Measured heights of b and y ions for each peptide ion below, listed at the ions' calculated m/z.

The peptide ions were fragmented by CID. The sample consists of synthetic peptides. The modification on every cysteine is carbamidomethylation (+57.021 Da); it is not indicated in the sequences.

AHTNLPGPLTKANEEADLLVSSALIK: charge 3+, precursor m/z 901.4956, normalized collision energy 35
373.281	10 [y3]
424.194	20 [b4]
444.318	20 [y4]
531.350	30 [y5]
537.278	150 [b5]
601.338	20 [b12(2+)]
618.382	80 [y6]
634.331	10 [b6]
658.359	20 [b13(2+)]
691.352	20 [b7]
717.451	130 [y7]
722.881	20 [b14(2+)]
751.409	10 [y14(2+)]
786.928	10 [y15(2+)]
787.402	60 [b15(2+)]
788.405	50 [b8]
822.921	50 [b16(2+)]
830.535	130 [y8]
850.975	30 [y16(2+)]
880.434	160 [b17(2+)]
936.976	110 [b18(2+)]
943.619	90 [y9]
958.041	10 [y18(2+)]
993.518	210 [b19(2+)]
1002.537	30 [b10]
1006.567	30 [y19(2+)]
1035.078	50 [y20(2+)]
1043.052	140 [b20(2+)]
1058.646	80 [y10]
1083.604	1000 [y21(2+)]
1086.568	60 [b21(2+)]
1129.683	90 [y11]
1130.632	80 [b11]
1140.146	40 [y22(2+)]
1165.603	20 [b23(2+)]
1197.168	180 [y23(2+)]
1201.669	30 [b12]
1222.145	60 [b24(2+)]
1247.692	360 [y24(2+)]
1258.725	60 [y12]
1278.687	60 [b25(2+)]
1387.768	20 [y13]
1501.811	20 [y14]
1572.848	30 [y15]
1573.797	20 [b15]

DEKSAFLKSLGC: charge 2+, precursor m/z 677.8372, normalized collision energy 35
236.070	210 [y2]
245.077	20 [b2]
339.186	10 [y6(2+)]
349.154	60 [y3]
373.172	70 [b3]
436.186	140 [y4]
460.204	140 [b4]
503.764	20 [b9(2+)]
531.241	160 [b5]
555.802	730 [y10(2+)]
560.306	50 [b10(2+)]
564.281	490 [y5]
588.817	80 [b11(2+)]
620.324	1000 [y11(2+)]
791.393	310 [b7]
824.433	520 [y7]
895.471	440 [y8]
919.488	230 [b8]
982.503	810 [y9]
1006.520	60 [b9]
1110.598	40 [y10]
1119.604	220 [b10]
1176.626	160 [b11]

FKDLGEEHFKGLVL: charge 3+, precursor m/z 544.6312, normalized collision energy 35
231.170	86 [y2]
276.171	99 [b2]
391.198	49 [b3]
407.253	62 [y7(2+)]
471.774	123 [y8(2+)]
478.727	99 [b8(2+)]
504.282	25 [b4]
529.371	222 [y5]
536.295	25 [y9(2+)]
564.806	99 [y10(2+)]
616.309	62 [b10(2+)]
621.348	173 [y11(2+)]
644.820	25 [b11(2+)]
676.439	86 [y6]
678.862	951 [y12(2+)]
690.346	99 [b6]
701.362	271 [b12(2+)]
742.909	210 [y13(2+)]
750.896	1000 [b13(2+)]
813.498	25 [y7]
819.388	25 [b7]
956.447	25 [b8]

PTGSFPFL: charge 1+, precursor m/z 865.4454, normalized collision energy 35
279.170	40 [y2]
343.161	70 [b4]
376.223	550 [y3]
490.230	1000 [b5]
523.292	350 [y4]
587.282	70 [b6]
734.351	630 [b7]
768.393	150 [y7]

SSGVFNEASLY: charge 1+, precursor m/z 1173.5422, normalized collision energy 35
478.230	31 [b5]
582.277	31 [y5]
592.273	41 [b6]
696.320	71 [y6]
721.315	143 [b7]
792.352	255 [b8]
843.388	224 [y7]
879.384	194 [b9]
992.468	1000 [b10]
999.478	41 [y9]

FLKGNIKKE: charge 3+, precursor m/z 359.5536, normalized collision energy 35
148.060	40 [y1]
259.171	50 [y4(2+)]
261.160	110 [b2]
276.155	60 [y2]
280.663	20 [b5(2+)]
344.703	300 [y6(2+)]
389.255	40 [b3]
401.253	100 [b7(2+)]
404.250	80 [y3]
408.751	1000 [y7(2+)]
465.293	870 [y8(2+)]
517.334	10 [y4]
560.319	40 [b5]
673.403	20 [b6]
688.399	80 [y6]
801.498	20 [b7]